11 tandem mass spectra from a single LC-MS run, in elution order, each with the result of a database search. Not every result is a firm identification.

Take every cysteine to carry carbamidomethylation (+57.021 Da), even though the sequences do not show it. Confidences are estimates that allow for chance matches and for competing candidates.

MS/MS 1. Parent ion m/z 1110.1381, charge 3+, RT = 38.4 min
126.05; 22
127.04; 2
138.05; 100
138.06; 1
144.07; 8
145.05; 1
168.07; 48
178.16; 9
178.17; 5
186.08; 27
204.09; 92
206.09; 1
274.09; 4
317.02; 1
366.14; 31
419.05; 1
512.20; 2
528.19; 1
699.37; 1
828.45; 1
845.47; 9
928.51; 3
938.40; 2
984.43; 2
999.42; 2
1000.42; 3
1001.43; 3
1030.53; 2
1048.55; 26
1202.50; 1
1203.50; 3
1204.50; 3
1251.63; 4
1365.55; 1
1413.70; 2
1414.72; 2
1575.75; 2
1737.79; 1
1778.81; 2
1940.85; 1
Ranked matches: no reliable match

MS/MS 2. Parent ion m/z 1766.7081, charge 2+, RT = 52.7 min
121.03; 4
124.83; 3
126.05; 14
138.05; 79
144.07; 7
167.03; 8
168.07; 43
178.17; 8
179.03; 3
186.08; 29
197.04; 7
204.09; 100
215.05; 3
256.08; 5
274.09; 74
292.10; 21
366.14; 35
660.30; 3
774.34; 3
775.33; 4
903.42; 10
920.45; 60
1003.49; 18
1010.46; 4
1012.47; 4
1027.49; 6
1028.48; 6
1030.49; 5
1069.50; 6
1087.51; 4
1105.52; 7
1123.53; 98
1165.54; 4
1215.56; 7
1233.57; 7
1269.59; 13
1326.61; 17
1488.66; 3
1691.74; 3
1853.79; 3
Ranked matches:
  LSVECANK plus an N-glycan near 2612 Da; its composition is open (90%)
Assigned peaks:
oxonium HexNAc	204.09
Y1+	1123.53
oxonium HexNAc fragment	138.05
oxonium NeuAc-H2O	274.09
Y0+	920.45
oxonium HexNAc-2H2O	168.07
oxonium HexHexNAc	366.14
oxonium HexNAc-H2O	186.08
oxonium NeuAc	292.10
Y2+	1326.61
Y1+Fuc+	1269.59
oxonium HexNAc fragment	144.07
Y3+	1488.66
b7+	774.34
b6+	660.30

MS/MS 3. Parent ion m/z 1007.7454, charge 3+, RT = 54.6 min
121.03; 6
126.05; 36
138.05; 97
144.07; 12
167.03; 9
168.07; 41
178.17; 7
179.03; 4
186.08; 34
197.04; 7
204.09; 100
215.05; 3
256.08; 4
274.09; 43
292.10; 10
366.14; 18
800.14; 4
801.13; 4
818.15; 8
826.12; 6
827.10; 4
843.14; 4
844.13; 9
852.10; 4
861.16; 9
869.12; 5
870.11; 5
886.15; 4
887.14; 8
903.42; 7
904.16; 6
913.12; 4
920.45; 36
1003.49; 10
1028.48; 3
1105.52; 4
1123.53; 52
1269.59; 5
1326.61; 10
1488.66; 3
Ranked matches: no reliable match

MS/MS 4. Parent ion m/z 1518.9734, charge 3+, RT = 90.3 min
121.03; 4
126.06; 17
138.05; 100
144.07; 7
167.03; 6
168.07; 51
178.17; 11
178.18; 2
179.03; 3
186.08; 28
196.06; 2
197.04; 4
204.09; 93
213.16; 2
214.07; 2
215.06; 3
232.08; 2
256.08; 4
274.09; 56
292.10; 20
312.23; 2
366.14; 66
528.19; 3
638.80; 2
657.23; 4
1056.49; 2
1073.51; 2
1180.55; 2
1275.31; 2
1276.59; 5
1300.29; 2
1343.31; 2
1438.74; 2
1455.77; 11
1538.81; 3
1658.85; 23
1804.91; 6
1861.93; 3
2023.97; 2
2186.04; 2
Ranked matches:
  VLVAPPSEEANTTK carrying about 3098 Da of N-glycan of unsettled composition, taking the precursor as the M+1 isotope peak (90%)
Assigned peaks:
oxonium HexNAc fragment	138.05
oxonium HexNAc	204.09
oxonium HexHexNAc	366.14
oxonium NeuAc-H2O	274.09
oxonium HexNAc-2H2O	168.07
oxonium HexNAc-H2O	186.08
Y1+	1658.85
oxonium NeuAc	292.10
Y0+	1455.77
oxonium HexNAc fragment	144.07
Y1+Fuc+	1804.91
oxonium HexHexNAcNeuAc	657.23
Y2+	1861.93
oxonium Hex2HexNAc	528.19
y10-NH3+	1056.49
Y4+	2186.04
y10+	1073.51
b2+	213.16
b3+	312.23
Y3+	2023.97

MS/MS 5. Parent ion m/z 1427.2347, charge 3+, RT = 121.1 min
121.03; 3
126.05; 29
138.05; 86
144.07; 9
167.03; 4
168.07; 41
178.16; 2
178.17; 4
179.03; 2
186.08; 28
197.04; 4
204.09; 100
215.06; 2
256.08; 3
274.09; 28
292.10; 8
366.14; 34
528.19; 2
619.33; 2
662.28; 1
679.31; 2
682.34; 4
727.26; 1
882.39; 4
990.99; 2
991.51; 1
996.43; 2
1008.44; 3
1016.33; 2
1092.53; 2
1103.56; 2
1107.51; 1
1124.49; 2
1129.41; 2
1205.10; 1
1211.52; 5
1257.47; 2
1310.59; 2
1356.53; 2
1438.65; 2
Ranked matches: no peptide assigned

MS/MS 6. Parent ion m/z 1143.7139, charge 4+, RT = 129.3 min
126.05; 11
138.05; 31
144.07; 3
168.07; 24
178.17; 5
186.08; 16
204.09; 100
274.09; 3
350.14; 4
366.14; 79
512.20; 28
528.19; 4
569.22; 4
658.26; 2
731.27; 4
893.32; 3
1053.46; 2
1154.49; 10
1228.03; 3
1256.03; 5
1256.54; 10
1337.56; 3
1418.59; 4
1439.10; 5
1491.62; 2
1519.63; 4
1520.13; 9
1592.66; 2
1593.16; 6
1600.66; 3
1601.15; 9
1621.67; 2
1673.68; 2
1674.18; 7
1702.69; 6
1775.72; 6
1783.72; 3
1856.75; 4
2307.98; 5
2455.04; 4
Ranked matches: no peptide assigned

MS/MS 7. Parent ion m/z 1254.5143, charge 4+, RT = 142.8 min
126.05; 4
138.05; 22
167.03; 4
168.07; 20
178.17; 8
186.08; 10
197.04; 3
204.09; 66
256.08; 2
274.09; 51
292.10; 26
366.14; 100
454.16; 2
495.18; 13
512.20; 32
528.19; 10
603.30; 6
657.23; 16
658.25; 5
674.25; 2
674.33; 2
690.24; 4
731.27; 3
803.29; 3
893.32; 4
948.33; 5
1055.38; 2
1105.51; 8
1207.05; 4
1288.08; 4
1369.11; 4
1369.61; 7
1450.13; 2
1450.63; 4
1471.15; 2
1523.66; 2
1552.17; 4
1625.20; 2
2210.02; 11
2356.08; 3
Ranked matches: none found

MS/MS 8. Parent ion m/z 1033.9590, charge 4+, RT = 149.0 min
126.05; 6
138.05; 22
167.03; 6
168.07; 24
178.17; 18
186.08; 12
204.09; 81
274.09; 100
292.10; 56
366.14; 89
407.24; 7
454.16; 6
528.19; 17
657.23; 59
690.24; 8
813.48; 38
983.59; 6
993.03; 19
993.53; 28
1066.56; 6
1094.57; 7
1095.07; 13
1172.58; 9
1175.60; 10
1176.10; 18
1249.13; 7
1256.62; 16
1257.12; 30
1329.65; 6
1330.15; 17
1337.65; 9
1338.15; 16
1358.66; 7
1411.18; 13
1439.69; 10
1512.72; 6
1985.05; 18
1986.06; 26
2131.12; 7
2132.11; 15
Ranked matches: unassigned

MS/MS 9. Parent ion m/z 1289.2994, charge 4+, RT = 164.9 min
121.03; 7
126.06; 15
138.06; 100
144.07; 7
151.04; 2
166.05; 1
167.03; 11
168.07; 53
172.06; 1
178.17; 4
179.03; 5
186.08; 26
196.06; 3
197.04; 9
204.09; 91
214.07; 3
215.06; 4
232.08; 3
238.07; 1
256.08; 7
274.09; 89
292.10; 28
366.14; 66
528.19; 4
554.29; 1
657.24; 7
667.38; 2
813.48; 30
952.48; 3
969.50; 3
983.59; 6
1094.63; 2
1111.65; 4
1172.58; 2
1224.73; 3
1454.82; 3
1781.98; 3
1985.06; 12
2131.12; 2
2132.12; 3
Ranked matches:
  NN[+3372.1902]VTEIQGIPGAASGLIK (90%)
Chemical formula: C206H341N31O119
Assigned peaks:
oxonium HexNAc fragment	138.06
oxonium HexNAc	204.09
oxonium NeuAc-H2O	274.09
oxonium HexHexNAc	366.14
oxonium HexNAc-2H2O	168.07
y9+	813.48
oxonium NeuAc	292.10
oxonium HexNAc-H2O	186.08
Y1+	1985.06
oxonium HexHexNAcNeuAc	657.24
oxonium HexNAc fragment	144.07
y11+	983.59
oxonium Hex2HexNAc	528.19
y12+	1111.65
Y0+	1781.98
b9-NH3+	952.48
b9+	969.50
y13+	1224.73
y15+	1454.82
Y1+Fuc+ 13C	2132.12
Y1+Fuc+	2131.12
y12-NH3+	1094.63

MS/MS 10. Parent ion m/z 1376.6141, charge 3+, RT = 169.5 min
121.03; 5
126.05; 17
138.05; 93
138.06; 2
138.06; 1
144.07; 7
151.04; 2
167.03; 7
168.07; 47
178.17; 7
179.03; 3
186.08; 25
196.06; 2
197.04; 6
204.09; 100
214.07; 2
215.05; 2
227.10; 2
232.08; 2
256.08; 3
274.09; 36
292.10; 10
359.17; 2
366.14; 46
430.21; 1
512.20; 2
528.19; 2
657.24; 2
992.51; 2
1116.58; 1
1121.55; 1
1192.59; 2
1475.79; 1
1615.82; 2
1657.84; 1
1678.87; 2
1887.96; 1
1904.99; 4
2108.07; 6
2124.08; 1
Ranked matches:
  LMNAPLYLAEWQNITK plus an N-glycan near 2223 Da; its composition is open (90%)
Assigned peaks:
oxonium HexNAc	204.09
oxonium HexNAc fragment	138.05
oxonium HexNAc-2H2O	168.07
oxonium HexHexNAc	366.14
oxonium HexNAc-H2O	186.08
oxonium HexNAc fragment	144.07
Y1+	2108.07
Y0+	1904.99
oxonium Hex2HexNAc	528.19
b3+	359.17
oxonium HexHexNAcFuc	512.20
y12+	1475.79
b4+	430.21
b10+	1116.58
b14+	1657.84

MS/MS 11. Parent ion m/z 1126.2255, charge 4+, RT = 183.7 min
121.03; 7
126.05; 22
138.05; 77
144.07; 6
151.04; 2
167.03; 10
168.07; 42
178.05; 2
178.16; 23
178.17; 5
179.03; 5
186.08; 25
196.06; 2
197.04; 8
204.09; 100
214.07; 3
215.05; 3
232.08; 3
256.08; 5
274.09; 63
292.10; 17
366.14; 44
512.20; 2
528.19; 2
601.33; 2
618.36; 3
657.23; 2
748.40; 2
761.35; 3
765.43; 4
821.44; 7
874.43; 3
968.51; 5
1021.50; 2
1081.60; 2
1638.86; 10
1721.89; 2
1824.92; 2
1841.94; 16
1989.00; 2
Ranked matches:
  MTQESALIFPFLNK plus an N-glycan near 2862 Da; its composition is open, taking the precursor as the M+1 isotope peak (90%)
Assigned peaks:
oxonium HexNAc	204.09
oxonium HexNAc fragment	138.05
oxonium NeuAc-H2O	274.09
oxonium HexHexNAc	366.14
oxonium HexNAc-2H2O	168.07
oxonium HexNAc-H2O	186.08
oxonium NeuAc	292.10
Y1+	1841.94
Y0+	1638.86
oxonium HexNAc fragment	144.07
y6+	765.43
y5+	618.36
b8+	874.43
b7+	761.35
oxonium Hex2HexNAc	528.19
y5-NH3+	601.33
oxonium HexHexNAcFuc	512.20
y6-NH3+	748.40
oxonium HexHexNAcNeuAc	657.23
b9+	1021.50

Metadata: Conditions of this sample: organism: Mus musculus; material: brain; treatment: untreated; extract: C18 desalting, MAX then HILIC glycopeptide enrichment. Enzymatic digestion was performed using trypsin. Instrument: Orbitrap Fusion Lumos (fragmentation by HCD).